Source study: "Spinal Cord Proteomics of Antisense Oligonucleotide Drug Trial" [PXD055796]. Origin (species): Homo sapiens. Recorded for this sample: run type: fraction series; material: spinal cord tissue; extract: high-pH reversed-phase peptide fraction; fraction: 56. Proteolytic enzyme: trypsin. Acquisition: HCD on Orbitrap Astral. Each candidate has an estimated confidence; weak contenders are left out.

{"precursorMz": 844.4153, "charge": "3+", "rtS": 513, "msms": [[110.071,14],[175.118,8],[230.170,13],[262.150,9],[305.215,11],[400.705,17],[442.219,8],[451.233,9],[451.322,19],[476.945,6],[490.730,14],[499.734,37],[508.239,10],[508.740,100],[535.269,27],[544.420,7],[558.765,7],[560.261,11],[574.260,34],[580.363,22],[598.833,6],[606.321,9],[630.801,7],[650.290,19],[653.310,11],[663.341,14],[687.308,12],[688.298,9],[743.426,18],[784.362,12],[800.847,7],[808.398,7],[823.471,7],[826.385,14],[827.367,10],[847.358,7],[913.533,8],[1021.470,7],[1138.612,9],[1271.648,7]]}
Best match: [TMTpro]-WN[Deamidated]GHTDMIDQDGLYEK[TMTpro]
Confidence: 98%
Other contenders: n/a
Mods: a TMTpro tag on the N-terminus, deamidation on N2 and a TMTpro tag on K16
Elemental formula: C99[13C]14H169N23[15N]4O36S
Precursor error: -2.2 ppm
Share of listed intensity explained: 60%
Precursor neutral mass: 2530.224 Da
Residues whose order the peaks leave open: W1-N2, D9-D11, G12-L13
Peak annotations: imm. H (110.071), cleaved tag (305.215), b4^2+ (400.705), b5-H2O^2+ (442.219), b5^2+ (451.233), y1 (451.322), b6-H2O^2+ (499.734), b6^2+ (508.740), b7^2+ (574.260), y2 (580.363), b2 (606.321), b8^2+ (630.801), b3 (663.341), y3 (743.426), b11-H2O^2+ (800.847), y5 (913.533), y7-H2O (1138.612), y8 (1271.648)